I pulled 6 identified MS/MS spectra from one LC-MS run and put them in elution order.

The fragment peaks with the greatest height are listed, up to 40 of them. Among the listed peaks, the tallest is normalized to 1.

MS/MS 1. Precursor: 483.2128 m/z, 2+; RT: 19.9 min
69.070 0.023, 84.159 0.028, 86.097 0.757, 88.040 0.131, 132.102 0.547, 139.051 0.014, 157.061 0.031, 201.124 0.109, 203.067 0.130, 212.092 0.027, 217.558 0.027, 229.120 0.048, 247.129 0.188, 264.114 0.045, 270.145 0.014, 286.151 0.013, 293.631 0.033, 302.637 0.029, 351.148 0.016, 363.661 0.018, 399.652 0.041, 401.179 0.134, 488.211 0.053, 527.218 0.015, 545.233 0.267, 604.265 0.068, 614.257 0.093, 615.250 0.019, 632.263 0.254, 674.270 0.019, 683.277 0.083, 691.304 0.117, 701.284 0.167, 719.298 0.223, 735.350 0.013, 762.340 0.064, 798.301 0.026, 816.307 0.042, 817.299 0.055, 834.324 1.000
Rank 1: REDSGSSDI, 0.99
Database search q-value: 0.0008
Taxon: Homo sapiens
Marked peaks:
y1 132.10
y2 247.13
b2 286.15
b3 401.18
b4 488.21
b5 545.23
b6 632.26
b7 719.30
b8 834.32
y2-18 229.12
b5-18 527.22
b5-18^2+ 264.11
b6-18 614.26
b7-18 701.28
b7-18^2+ 351.15
b8-18 816.31
b8-17 817.30
a7 691.30
int. DS 203.07
imm(L/I) 86.10
imm(D) 88.04

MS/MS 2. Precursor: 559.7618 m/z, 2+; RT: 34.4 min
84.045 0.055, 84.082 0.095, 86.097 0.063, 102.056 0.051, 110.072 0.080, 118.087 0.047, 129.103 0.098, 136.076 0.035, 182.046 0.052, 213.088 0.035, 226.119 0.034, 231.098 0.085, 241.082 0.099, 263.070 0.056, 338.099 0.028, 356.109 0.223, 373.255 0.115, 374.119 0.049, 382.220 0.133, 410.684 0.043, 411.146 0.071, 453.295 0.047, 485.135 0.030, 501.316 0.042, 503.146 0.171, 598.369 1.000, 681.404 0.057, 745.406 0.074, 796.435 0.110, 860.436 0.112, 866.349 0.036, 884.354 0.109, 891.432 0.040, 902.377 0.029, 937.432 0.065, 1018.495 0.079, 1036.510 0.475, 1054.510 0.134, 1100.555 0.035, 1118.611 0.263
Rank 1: EEDM[+15.9949]PQRVV, 0.99
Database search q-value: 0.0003
Taxon: Homo sapiens
Marked peaks:
y1 118.09
y3 373.26
y4 501.32
y5 598.37
y6 745.41
y7 860.44
b3 374.12
b7 902.38
y6-64 681.40
y7-64 796.44
b2-18 241.08
b3-18 356.11
b4-18 503.15
b7-18 884.35
a1 102.06
a2 231.10
int. PQ 226.12
int. DM[+15.9949] 263.07
int. PQR 382.22
imm(E-18) 84.05

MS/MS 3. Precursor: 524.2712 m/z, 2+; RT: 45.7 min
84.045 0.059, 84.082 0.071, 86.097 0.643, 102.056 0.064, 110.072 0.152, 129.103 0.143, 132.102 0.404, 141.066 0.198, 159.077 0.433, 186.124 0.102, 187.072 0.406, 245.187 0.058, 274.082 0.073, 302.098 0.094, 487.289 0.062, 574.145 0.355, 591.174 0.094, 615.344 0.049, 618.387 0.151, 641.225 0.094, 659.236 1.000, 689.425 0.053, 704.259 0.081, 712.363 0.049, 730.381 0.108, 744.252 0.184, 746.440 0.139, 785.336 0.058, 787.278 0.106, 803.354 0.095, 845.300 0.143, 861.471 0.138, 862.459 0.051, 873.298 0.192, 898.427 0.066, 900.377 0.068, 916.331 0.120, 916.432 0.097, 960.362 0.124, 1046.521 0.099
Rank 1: GEDGAGKTSLI, 0.99
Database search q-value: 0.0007
Taxon: Homo sapiens
Marked peaks:
y1 132.10
y2 245.19
y6 618.39
y7 689.43
y8 746.44
y9 861.47
b2 187.07
b3 302.10
b9 803.35
b10 916.43
b9-18 785.34
b10-18 898.43
a2 159.08
int. GK 186.12
imm(E-18) 84.05
imm(K-17) 84.08
imm(L/I) 86.10
imm(E) 102.06

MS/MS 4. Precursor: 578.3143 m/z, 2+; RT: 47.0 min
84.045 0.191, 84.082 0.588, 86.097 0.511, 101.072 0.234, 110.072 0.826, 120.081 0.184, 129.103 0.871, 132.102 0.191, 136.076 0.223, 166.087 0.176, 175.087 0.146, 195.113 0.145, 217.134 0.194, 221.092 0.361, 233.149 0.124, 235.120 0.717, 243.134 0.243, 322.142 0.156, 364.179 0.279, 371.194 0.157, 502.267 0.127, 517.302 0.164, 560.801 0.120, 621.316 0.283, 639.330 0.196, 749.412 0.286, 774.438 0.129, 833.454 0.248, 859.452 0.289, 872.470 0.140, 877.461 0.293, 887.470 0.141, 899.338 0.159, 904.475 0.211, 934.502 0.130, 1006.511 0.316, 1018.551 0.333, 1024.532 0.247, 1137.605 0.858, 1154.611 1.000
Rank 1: HPFSAVKQEL, 0.99
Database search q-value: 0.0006
Taxon: Homo sapiens
Marked peaks:
y1 132.10
y4 517.30
y7 774.44
y9 1018.55
b2 235.12
b6 639.33
b9 1024.53
y2-18 243.13
y3-18 371.19
y8-17 904.48
b3-18 364.18
b6-18 621.32
b7-18 749.41
b8-18 877.46
b9-18 1006.51
int. PFSAV 502.27
imm(E-18) 84.05
imm(K-17) 84.08
imm(L/I) 86.10
imm(Q) 101.07
imm(H) 110.07
imm(F) 120.08

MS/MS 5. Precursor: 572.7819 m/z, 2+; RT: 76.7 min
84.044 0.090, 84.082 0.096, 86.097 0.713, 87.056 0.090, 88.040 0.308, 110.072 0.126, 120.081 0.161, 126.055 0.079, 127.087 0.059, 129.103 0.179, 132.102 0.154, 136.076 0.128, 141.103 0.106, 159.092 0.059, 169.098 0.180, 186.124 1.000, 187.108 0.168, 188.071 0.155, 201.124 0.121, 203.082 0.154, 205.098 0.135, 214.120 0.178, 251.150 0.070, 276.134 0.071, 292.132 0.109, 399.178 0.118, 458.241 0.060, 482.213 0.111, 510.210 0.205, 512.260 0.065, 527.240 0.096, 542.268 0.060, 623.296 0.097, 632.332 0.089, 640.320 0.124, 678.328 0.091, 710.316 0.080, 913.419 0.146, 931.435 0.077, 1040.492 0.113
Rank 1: NVQNFHISW, 0.98
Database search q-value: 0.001
Taxon: Homo sapiens
Marked peaks:
y1 205.10
y2 292.13
y4 542.27
y7 931.44
b2 214.12
y7-18 913.42
a1 87.06
a2 186.12
int. IS 201.12
int. HI 251.15
int. NFH 399.18
int. NFHI 512.26
int. QNFH 527.24
imm(Q-17) 84.04
imm(L/I) 86.10
imm(H) 110.07
imm(F) 120.08
imm(W) 159.09

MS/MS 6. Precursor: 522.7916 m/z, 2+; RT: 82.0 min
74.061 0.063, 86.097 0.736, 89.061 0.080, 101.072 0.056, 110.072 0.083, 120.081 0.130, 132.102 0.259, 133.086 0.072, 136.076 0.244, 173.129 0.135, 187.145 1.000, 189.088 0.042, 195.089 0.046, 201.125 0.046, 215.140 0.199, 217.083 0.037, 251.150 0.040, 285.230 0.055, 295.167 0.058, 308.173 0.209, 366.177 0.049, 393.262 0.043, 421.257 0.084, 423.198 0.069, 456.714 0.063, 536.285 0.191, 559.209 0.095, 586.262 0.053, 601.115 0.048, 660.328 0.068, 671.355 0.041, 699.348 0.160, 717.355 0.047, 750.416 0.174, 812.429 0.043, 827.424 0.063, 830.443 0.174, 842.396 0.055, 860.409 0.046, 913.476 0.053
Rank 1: TLLGHLDYI, 0.99
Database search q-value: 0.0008
Taxon: Homo sapiens
Marked peaks:
y1 132.10
y2 295.17
y5 660.33
y6 717.36
y7 830.44
b2 215.14
b7 750.42
b8 913.48
y6-18 699.35
y7-18 812.43
a1 74.06
a2 187.15
int. GH 195.09
int. HL 251.15
int. LGH 308.17
int. HLD 366.18
int. LLGH 421.26
int. GHLD 423.20
imm(L/I) 86.10
imm(H) 110.07
imm(Y) 136.08

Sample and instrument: This sample is of Homo sapiens origin. The study maps the MHC class I immunopeptidome of human melanoma to identify tumor antigens for immunotherapy. HLA class I-bound peptides were immunopurified and sequenced by LC-MS/MS, and the peptides were identified against sample-specific databases built from RNA-sequencing. The deposited runs come from several melanoma samples (cell lines or tumor tissues), each injected once or twice, with no treatment groups. The workflow contained no protease digestion step. The instrument was orbitrap.